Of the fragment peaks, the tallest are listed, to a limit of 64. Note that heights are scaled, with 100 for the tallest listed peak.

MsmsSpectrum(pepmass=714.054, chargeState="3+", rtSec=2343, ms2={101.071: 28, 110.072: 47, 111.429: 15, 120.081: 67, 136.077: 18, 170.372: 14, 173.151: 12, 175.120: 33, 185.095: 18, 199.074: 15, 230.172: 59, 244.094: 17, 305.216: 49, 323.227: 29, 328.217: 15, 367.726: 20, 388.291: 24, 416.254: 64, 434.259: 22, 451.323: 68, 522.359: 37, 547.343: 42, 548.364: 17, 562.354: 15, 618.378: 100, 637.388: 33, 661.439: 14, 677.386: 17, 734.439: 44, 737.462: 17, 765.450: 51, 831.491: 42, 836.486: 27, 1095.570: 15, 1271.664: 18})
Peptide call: (tmtpro)-ELAFATEQDPPDAK(tmtpro) (confident)
Elemental formula: C83[13C]14H152N18[15N]4O31; Calculated mass: 2139.1345 Da; Matched intensity: 63%; Bonds covered: 10 of 13; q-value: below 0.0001; Observed mass: 2139.140 Da
Peak labels: 451.323: y1+; 522.359: y2+; 637.388: y3+; 734.439: y4+; 367.726: y4++; 831.491: y5+; 416.254: y5++; 434.259: b1+; 547.343: b2+; 618.378: b3+; 765.450: b4+; 836.486: b5+; 244.094: internal-QD; 101.071: imm(Q); 120.081: imm(F); 305.216: whole tag

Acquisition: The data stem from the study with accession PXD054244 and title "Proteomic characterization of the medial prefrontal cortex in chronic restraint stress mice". Taxon: Mus musculus. Recorded for this sample: material: medial prefrontal cortex. The enzyme used for digestion was trypsin. Mass spectrometer used: Orbitrap Fusion Lumos.